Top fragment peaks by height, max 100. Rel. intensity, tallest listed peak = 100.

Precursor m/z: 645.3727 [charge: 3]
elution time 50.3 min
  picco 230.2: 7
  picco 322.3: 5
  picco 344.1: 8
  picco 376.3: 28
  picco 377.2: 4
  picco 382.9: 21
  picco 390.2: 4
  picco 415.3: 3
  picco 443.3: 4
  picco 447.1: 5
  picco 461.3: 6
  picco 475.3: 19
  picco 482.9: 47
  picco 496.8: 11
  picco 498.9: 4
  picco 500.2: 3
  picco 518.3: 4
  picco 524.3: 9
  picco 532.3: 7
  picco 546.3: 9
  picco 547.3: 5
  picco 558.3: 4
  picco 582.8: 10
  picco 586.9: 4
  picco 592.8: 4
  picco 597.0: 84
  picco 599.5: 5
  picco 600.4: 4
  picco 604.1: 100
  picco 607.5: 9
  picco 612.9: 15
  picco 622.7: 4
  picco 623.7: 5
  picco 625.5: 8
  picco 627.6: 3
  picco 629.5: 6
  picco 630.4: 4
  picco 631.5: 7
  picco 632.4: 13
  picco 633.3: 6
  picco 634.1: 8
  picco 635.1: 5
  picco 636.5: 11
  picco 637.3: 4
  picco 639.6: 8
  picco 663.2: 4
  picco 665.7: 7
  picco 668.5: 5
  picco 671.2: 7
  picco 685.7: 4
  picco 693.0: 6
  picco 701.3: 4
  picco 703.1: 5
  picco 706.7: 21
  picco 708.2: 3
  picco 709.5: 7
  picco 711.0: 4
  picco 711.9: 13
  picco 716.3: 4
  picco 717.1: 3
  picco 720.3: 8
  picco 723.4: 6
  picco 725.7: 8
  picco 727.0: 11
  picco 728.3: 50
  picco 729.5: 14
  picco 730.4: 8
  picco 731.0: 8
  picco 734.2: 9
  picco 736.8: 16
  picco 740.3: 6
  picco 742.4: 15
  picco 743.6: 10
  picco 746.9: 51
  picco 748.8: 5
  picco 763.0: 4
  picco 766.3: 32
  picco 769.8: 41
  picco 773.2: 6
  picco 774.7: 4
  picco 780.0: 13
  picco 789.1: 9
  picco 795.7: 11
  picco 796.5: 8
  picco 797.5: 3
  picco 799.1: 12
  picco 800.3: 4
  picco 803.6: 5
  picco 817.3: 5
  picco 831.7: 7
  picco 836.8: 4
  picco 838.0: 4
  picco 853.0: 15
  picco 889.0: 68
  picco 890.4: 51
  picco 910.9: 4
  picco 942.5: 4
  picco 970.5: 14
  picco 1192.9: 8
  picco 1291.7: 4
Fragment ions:
604.1 → y9^2
597.0 → b9^2
746.9 → y12^2
728.3 → b5
482.9 → y7^2
376.3 → y1
475.3 → y2
742.4 → y5
970.5 → b7
729.5 → b5+i
780.0 → b13^2
795.7 → y13^2
546.3 → y3
639.6 → precursor-18^3
344.1 → b1
443.3 → b2
377.2 → y1+i
1291.7 → b10
500.2 → b3
415.3 → a2
Best hit: (+229.16)-NVGLDIEAEVPAVK(+229.16), carrying a sodium ion in place of a proton (+21.982 Da) at an undetermined site, probability 0.90
Taxon: Homo sapiens

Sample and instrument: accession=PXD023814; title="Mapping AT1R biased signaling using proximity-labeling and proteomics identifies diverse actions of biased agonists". Sample species: Homo sapiens. Recorded for this sample: material: cells (streptavidin-enriched proximity-labeled proteins); genotype: doxycycline-inducible AT1R-APEX overexpression; extract: biotin-streptavidin enrichment; method: TMT multiplexed labeling, Orbitrap. The proteins were cleaved with trypsin. Note that fragmentation was by CID. The fragment scans are low resolution (about ±0.5 m/z).